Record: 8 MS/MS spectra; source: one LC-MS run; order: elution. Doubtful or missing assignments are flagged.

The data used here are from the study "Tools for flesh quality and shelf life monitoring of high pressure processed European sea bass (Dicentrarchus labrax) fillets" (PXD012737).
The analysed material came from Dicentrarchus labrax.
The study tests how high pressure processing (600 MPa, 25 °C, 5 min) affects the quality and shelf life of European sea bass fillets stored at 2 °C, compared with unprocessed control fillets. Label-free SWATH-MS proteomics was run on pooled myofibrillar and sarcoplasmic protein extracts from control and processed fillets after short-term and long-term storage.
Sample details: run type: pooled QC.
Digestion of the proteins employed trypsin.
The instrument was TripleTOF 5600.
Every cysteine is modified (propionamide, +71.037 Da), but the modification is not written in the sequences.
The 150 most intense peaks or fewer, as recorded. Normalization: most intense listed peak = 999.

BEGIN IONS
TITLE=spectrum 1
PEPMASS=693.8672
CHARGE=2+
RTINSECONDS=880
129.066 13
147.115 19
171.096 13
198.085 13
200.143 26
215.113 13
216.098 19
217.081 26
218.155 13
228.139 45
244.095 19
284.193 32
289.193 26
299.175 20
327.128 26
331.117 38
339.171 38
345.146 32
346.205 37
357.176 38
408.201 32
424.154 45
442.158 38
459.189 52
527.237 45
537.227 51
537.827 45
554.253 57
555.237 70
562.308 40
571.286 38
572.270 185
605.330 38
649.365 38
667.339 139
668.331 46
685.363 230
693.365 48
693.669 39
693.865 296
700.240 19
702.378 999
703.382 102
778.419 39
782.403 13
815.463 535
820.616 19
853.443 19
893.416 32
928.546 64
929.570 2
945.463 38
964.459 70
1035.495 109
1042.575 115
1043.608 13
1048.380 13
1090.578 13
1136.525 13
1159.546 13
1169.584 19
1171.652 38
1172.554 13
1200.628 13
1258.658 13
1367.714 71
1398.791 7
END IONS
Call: unidentified
Observed mass: 1385.720 Da

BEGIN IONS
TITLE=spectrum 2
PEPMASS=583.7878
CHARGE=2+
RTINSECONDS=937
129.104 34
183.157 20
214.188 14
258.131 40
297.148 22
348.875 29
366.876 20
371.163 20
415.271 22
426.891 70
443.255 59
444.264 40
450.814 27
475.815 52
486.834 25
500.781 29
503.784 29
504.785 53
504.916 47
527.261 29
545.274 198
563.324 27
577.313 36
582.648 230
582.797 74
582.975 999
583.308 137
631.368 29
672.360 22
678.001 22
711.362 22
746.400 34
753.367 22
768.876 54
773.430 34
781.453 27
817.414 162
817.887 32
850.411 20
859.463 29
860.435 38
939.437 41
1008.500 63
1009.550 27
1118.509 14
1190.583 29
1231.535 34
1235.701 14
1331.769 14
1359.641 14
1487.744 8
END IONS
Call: unknown
Observed mass: 1165.561 Da

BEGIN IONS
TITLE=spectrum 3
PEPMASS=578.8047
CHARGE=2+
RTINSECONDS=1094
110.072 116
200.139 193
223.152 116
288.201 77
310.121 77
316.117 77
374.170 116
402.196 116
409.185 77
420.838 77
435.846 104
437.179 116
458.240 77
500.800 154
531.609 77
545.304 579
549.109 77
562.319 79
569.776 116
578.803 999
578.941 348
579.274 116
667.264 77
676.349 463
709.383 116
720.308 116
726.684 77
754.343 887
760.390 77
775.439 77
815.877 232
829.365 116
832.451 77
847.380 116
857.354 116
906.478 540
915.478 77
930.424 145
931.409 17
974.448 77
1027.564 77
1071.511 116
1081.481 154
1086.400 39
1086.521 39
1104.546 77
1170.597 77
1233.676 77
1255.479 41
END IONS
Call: unassigned
Observed mass: 1155.595 Da

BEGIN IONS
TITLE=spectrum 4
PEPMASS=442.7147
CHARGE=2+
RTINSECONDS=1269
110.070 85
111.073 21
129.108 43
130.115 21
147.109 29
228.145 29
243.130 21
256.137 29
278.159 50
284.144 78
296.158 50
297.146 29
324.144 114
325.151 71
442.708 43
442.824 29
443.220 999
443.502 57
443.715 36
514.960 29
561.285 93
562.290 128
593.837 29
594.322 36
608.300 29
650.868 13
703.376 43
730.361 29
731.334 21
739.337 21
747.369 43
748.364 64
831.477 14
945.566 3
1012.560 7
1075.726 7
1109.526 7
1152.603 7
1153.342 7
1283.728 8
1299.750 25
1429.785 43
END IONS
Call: HWIEGDK
Confidence: 0.30
Observed mass: 883.415 Da
Fragment matches:
mz,ion
561.285,y5
747.369,y6 +W
324.144,b2 +HW
110.070,immonium H
111.073,immonium H+i

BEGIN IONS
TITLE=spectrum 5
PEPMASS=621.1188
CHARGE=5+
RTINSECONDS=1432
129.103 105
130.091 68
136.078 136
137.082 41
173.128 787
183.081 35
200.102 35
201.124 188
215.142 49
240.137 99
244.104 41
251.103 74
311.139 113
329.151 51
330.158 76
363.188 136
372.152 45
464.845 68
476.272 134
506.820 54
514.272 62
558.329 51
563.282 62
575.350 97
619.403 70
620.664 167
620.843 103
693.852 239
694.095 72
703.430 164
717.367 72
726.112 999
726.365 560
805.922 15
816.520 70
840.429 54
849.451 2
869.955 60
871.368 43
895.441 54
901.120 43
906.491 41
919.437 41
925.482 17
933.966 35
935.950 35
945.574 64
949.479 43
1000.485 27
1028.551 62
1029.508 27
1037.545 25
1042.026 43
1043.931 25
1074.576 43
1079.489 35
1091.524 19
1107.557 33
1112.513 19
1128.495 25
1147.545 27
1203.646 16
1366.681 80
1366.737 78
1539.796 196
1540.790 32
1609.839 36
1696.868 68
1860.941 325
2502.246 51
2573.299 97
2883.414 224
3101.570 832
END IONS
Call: unassigned
Observed mass: 3100.558 Da

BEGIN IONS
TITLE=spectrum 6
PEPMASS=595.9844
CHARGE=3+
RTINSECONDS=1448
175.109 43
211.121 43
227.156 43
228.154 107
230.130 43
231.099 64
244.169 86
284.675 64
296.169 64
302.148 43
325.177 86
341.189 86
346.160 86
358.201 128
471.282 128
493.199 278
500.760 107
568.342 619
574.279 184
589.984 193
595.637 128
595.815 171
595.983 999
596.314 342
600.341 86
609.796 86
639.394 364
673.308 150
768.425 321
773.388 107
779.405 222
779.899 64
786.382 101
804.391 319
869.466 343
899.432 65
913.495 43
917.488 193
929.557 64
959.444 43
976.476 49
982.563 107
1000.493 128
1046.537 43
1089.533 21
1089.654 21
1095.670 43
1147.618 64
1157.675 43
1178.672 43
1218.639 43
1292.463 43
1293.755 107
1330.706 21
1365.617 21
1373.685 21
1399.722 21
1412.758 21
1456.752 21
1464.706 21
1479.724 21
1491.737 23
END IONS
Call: none found
Observed mass: 1784.931 Da

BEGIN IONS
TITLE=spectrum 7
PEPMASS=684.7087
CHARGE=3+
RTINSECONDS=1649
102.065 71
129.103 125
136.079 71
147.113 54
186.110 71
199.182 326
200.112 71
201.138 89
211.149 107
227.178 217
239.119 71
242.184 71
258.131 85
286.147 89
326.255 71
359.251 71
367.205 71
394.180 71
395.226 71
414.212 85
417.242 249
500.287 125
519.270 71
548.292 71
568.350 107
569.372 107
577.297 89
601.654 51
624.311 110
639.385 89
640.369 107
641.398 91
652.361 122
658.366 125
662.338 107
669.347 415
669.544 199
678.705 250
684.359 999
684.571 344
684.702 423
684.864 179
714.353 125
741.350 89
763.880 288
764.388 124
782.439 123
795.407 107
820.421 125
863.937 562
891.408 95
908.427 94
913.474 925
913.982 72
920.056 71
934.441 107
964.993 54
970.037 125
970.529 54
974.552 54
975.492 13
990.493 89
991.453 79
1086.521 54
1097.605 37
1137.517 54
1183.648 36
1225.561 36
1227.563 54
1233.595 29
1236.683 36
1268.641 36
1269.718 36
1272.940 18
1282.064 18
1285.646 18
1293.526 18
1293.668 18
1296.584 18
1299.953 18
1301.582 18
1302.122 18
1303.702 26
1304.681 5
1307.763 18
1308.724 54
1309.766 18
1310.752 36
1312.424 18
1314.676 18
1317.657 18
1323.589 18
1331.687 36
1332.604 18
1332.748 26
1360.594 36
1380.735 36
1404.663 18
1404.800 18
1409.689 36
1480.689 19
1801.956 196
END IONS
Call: ILVSLVQGAREEGPADLER
Confidence: 0.90
Share of listed intensity explained: 36%
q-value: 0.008
Observed mass: 2051.104 Da
Fragment matches:
mz,ion
417.242,y3 +LER
714.353,y13^2
763.880,y14^2 +V
820.421,y15^2 +L
863.937,y16^2 +S
913.474,y17^2 +V
227.178,b2 +IL
286.147,y2-H2O
1225.561,y11-NH3
1409.689,y13-H2O
199.182,a2
678.705,p-H2O^3
684.702,p^3
414.212,int(GARE)
764.388,y14^2+i
913.982,y17^2+i

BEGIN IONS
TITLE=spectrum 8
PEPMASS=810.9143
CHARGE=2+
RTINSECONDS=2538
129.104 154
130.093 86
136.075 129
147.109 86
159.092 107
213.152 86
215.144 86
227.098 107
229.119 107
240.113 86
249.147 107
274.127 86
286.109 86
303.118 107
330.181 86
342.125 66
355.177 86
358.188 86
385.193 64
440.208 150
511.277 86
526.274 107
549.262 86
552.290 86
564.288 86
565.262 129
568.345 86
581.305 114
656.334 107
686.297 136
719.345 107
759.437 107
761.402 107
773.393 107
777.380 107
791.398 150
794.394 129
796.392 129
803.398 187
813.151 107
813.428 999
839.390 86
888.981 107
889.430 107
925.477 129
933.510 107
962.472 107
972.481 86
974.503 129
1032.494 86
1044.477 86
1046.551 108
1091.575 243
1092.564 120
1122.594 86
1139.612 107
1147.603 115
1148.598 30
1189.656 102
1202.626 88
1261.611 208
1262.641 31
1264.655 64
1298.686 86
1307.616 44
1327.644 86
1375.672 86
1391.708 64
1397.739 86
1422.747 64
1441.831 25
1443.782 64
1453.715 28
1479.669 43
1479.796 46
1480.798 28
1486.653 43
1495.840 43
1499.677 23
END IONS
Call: none found
Observed mass: 1619.814 Da